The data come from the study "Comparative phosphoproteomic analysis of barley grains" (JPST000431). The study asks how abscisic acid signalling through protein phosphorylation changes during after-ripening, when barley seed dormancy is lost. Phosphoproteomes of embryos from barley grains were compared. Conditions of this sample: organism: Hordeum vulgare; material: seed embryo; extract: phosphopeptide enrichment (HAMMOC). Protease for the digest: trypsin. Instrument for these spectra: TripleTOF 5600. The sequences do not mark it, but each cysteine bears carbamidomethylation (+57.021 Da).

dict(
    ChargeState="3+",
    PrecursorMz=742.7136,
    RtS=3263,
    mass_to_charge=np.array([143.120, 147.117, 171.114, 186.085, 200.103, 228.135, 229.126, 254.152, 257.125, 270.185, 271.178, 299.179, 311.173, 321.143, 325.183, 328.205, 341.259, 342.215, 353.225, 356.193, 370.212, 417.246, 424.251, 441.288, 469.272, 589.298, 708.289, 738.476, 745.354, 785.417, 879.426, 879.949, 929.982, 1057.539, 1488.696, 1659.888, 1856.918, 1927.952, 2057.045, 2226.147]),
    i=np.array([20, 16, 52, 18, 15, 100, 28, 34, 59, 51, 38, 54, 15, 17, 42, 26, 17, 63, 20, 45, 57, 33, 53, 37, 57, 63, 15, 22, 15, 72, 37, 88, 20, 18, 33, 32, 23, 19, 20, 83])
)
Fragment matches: y4 at 417.246 | y6 +GD at 589.298 | y8 +PV at 785.417 | y14 at 1488.696 | y17^2+ +GLV at 879.426 | y18 +V at 1856.918 | y19 +A at 1927.952 | b2 +LG at 171.114 | b3 +G at 228.135 | b5 +AA at 370.212 | b6 +V at 469.272 | y17-98 at 1659.888 | a2 at 143.120 | a5 at 342.215 | internal GAA at 200.103 | internal PVG at 254.152 | internal GGAA at 257.125 | internal NPV at 311.173
Plausible peptides:
1. LGGAAVGLVITAS(ph)HNPVGDNGVK (0.70)
2. LGGAAVGLVIT(ph)ASHNPVGDNGVK (0.20)